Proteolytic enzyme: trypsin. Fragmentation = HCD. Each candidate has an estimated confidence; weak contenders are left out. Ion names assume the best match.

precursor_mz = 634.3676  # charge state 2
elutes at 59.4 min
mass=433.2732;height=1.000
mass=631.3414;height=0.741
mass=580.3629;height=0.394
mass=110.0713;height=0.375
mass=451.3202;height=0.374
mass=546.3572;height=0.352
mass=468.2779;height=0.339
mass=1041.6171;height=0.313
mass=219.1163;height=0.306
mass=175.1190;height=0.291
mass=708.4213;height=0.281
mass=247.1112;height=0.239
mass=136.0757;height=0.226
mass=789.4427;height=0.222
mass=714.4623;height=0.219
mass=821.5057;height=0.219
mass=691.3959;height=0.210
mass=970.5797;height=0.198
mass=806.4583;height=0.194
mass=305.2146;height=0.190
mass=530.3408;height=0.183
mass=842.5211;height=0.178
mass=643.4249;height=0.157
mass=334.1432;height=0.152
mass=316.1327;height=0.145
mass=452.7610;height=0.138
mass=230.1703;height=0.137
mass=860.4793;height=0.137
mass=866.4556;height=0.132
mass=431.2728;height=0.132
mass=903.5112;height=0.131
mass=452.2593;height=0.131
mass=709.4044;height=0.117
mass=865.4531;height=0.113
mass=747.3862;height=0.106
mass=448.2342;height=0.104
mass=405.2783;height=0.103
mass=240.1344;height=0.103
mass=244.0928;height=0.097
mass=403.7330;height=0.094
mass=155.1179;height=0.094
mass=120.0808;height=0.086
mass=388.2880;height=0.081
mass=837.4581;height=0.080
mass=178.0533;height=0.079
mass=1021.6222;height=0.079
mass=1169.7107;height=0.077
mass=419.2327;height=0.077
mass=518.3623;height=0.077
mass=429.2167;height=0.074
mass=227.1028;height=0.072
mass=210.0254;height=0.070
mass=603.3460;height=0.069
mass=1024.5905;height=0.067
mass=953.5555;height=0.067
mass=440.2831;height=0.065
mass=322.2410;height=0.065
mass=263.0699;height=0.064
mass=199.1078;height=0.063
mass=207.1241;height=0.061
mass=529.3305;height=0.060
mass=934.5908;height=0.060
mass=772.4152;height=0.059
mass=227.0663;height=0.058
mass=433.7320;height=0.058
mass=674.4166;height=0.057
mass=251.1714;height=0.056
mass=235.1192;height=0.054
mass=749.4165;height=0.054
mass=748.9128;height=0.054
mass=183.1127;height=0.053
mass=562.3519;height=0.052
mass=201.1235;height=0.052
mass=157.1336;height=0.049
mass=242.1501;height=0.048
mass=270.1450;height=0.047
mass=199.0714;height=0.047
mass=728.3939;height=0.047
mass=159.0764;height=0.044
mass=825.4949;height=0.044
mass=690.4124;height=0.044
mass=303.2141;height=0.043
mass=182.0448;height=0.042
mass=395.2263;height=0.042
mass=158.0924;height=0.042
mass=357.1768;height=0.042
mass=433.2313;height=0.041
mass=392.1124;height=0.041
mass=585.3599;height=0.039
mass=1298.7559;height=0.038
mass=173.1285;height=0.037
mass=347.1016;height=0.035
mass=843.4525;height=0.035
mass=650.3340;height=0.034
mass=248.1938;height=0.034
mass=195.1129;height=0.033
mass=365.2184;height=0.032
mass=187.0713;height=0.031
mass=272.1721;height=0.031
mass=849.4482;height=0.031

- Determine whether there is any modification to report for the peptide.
  Yes, namely oxidation on M1 and a TMTpro tag on K8.

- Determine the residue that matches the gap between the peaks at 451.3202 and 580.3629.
  Gap of 129.0427 observed, consistent with residue mass 129.0426 for glutamate (E).

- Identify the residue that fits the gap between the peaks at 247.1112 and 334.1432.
  The step is 87.0320; serine (S) has residue mass 87.0320 and matches it.

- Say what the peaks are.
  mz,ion
451.3202,y_1
580.3629,y_2
708.4213,y_3
821.5057,y_4
934.5908,y_5
1021.6222,y_6
247.1112,b_2
334.1432,b_3
562.3519,y_2-H2O
690.4124,y_3-H2O
691.3959,y_3-NH3
183.1127,b_2-CH4SO
270.1450,b_3-CH4SO
316.1327,b_3-H2O
429.2167,b_4-H2O
219.1163,a_2
305.2146,intact tag

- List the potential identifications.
  M[+15.9949]VSLLQEK[+304.2071] (prob. 99%)

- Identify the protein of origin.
  Myosin-6 (Myh6, Q02566, Mus musculus), residues 879 to 886; the same sequence is also encoded elsewhere (other genes: 2).